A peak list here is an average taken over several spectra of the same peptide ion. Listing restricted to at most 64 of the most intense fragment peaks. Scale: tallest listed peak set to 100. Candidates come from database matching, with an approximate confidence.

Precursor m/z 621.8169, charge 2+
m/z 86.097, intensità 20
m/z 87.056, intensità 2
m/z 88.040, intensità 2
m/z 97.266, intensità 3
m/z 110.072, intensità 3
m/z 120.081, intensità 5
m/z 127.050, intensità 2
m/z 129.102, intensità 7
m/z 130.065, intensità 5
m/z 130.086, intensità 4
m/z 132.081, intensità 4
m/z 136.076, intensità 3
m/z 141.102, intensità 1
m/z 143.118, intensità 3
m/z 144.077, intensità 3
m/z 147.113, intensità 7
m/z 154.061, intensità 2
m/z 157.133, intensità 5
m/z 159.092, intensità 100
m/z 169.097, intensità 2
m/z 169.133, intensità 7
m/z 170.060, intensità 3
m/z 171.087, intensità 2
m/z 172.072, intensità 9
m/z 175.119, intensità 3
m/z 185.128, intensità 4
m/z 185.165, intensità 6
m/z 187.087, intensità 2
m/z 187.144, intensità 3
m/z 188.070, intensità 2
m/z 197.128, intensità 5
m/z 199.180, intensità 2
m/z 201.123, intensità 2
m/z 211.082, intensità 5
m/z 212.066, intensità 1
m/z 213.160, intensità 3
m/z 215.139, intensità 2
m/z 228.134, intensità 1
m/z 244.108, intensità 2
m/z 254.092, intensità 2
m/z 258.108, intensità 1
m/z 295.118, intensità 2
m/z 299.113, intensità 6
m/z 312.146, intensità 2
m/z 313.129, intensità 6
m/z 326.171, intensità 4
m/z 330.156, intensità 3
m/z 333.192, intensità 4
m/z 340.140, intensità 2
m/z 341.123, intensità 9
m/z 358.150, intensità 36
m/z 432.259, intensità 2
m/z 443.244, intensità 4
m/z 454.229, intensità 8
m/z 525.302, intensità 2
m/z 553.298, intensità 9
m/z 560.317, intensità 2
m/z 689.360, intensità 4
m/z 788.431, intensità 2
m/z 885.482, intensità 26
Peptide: NGWPVEQVWK
Confidence in the match: firm, 99%
Other possibilities: n/a
Modified residues: none
Explained intensity: 69%
Fragment annotation:
ion	m/z
y1 +K	147.11
y2 +W	333.19
y3 +V	432.26
y4 +Q	560.32
y5 +E	689.36
y6 +V	788.43
y7 +P	885.48
y7++	443.24
b2 +NG	172.07
b3 +W	358.15
y1-H2O	129.10
y1-NH3	130.09
b2-H2O	154.06
b3-H2O	340.14
b3-NH3	341.12
a1	87.06
a2	144.08
a3	330.16
int PV-CO	169.13
int PV	197.13
int QV	228.13
int GW	244.11
int EQ	258.11
int PVE	326.17
int PVEQ	454.23
int PVEQV	553.30
Imm-W	159.09

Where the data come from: Sample: Escherichia coli. Tandem mass spectra were obtained by HCD.